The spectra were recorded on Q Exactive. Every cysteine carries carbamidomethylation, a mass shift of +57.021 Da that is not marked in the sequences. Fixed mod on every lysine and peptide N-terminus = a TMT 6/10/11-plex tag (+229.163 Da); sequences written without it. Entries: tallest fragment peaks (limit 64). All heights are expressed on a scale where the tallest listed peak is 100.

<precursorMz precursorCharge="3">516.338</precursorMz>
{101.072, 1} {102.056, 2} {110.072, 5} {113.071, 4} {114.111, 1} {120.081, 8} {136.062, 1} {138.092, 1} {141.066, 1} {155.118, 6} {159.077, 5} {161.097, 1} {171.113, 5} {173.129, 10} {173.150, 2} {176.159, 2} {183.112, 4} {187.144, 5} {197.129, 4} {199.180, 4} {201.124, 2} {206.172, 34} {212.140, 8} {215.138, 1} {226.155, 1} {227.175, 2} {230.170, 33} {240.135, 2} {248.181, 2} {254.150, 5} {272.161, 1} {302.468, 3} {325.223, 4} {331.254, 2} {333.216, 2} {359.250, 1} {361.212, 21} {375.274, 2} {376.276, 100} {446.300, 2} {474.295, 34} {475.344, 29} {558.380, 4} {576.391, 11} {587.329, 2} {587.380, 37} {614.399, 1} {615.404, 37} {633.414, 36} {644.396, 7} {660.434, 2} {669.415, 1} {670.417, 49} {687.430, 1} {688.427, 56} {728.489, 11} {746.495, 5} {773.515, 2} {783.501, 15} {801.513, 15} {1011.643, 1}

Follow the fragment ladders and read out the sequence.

For the precursor at m/z 516.338 in charge state 3+, the neutral mass is 1545.992 Da.

Start at 19.018 (water plus a proton) and follow the y series from the C-terminus:
y1 376.276: +357.258 = K(+229.16)
y2 475.344: +99.068 = V
y3 576.391: +101.047 = T
y4 633.414: +57.023 = G
y5 746.495: +113.081 = L/I
Step from the last y ion to MH+: 800.50 = an open gap

The b ladder begins at 1.007 (a proton) and is read from the N-terminus:
b1 361.212: +360.205 = M with the terminal +229.16
b2 474.295: +113.083 = L/I
b3 587.380: +113.085 = L/I
b4 688.427: +101.047 = T
b5 801.513: +113.086 = L/I

Calculated mass 1545.993 Da; matched peptide MLITILGTVK. Note that the steps do not separate L from I.

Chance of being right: 99%
What each peak is: GT-H2O internal at 141.066, GT internal at 159.077, LG internal at 171.113, TV-CO internal at 173.129, TV-H2O internal at 183.112, IT-CO internal at 187.144, IT-H2O internal at 197.129, LI-CO internal at 199.180, TV internal at 201.124, IT internal at 215.138, LI internal at 227.175, cleaved tag at 230.170, LGT-H2O internal at 254.150, LGT internal at 272.161, a1 at 333.216, y1-NH3 at 359.250, b1 at 361.212, y1 at 376.276, a2 at 446.300, b2 at 474.295, y2 at 475.344, y3-H2O at 558.380, y3 at 576.391, b3 at 587.380, y4-H2O at 615.404, y4 at 633.414, a4 at 660.434, b4-H2O at 670.417, b4 at 688.427, y5-H2O at 728.489, y5 at 746.495, a5 at 773.515, b5-H2O at 783.501, b5 at 801.513